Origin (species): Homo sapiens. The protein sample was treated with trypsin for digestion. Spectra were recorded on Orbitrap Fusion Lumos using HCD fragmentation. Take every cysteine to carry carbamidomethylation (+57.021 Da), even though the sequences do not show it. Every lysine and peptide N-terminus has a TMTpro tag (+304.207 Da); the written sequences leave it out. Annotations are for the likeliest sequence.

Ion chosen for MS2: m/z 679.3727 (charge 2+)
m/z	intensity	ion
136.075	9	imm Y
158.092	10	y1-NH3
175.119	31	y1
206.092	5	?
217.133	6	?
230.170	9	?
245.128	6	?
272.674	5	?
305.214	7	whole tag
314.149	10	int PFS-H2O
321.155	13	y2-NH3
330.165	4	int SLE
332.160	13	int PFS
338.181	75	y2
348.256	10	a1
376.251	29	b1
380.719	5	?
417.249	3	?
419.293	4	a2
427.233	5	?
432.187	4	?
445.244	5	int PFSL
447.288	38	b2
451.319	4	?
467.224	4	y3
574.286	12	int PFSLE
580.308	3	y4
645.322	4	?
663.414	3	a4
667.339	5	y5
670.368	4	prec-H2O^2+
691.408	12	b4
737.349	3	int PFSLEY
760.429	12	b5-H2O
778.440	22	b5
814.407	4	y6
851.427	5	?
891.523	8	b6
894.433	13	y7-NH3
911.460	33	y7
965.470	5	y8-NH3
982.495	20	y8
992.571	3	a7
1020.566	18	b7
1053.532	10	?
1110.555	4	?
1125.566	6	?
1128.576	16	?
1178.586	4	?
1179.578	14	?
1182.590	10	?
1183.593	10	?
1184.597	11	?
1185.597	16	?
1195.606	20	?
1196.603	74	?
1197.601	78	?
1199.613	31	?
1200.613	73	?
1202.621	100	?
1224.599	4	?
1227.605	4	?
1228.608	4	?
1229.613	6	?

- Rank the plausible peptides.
  AAPFSLEYR - very strong

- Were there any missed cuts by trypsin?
  Missed cleavages: none.

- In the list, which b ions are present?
  b1, b2, b4, b5, b6 and b7.

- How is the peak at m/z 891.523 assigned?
  m/z: 891.523 | Ion: b6 | Description: the first 6 residues (AAPFSL), charge 1+